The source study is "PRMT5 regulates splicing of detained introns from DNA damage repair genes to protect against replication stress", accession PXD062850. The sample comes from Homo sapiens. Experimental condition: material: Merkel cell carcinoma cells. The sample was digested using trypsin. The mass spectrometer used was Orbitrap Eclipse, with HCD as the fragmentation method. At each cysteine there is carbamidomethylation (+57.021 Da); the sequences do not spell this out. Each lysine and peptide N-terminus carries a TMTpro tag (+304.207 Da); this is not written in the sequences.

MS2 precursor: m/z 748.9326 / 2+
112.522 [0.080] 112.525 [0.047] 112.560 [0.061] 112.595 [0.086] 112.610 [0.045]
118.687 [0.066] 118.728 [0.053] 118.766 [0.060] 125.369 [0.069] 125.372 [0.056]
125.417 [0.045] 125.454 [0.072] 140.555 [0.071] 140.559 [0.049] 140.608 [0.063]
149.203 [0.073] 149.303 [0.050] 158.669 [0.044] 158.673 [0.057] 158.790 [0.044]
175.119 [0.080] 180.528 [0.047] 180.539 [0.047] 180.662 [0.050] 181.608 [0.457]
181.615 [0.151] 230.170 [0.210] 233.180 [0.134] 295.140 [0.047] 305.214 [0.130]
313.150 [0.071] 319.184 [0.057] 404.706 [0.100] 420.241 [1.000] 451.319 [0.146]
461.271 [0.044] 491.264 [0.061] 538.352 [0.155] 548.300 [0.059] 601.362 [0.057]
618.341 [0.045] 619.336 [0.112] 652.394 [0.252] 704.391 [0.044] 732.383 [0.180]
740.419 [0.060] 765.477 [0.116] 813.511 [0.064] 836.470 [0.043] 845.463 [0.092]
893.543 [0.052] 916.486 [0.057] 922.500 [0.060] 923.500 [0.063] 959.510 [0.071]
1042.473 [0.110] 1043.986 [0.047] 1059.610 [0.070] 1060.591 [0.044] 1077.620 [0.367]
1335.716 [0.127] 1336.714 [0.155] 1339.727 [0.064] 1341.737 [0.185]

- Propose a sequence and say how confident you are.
  DPSQLNSK
Confidence: 99%
Alternative assignments: none

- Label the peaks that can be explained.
  y1 451.319 | y2 538.352 | y3 652.394 | y4 765.477 | y5 893.543 | y7 1077.620 | b1 420.241 | b4 732.383 | b5 845.463 | b6 959.510 | y7-H2O 1059.610 | y7-NH3 1060.591 | a4 704.391 | precursor-NH3²⁺ 740.419 | int. PSQ-H2O 295.140 | int. PSQ 313.150 | whole tag 305.214

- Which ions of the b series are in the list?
  b1, b4, b5 and b6.

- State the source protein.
  THUMP domain-containing protein 1 (THUMPD1, Q9NXG2), residues 273 to 280.